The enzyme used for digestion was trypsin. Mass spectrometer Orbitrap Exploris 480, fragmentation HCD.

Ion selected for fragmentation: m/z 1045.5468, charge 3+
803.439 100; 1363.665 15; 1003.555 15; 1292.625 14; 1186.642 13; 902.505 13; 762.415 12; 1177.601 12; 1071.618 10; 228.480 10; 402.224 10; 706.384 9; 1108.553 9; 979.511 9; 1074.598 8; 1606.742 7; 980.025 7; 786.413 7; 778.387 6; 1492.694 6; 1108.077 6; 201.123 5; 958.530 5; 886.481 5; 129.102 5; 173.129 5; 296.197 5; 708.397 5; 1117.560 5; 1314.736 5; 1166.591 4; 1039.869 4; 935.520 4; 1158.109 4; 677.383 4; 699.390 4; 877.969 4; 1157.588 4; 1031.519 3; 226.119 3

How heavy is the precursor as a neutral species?
The value is 3133.619 Da, the product of (m/z − 1.00728) and 3.

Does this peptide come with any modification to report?
None.

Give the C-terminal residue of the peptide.
Tyrosine, written Y.

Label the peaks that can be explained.
ion	m/z
y6	706.384
y7 +P	803.439
y7(2+)	402.224
y8 +V	902.505
y9 +T	1003.555
y10 +A	1074.598
y11 +C	1177.601
y12 +D	1292.625
y13 +A	1363.665
y14 +E	1492.694
y15 +N	1606.742
b2 +VT	201.123
b6	762.415
b8 +PV	958.530
b9 +I	1071.618
b10 +D	1186.642
b11 +K	1314.736
b12(2+) +T	708.397
b15(2+) +LNE	886.481
b17(2+) +AD	979.511
b21(2+)	1166.591
y7-NH3	786.413
b3-H2O	296.197
b12-H2O(2+)	699.390
b15-NH3(2+)	877.969
b20-NH3(2+)	1108.553
b21-H2O(2+)	1157.588
a2	173.129
parent-NH3(3+)	1039.869

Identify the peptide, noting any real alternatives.
#1 VTLEYRPVIDKTLNEADCATVPPAIRSY - 99%

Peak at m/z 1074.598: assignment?
The ion at m/z 1074.598 is y10, corresponding to the last 10 residues (ATVPPAIRSY), charge 1+.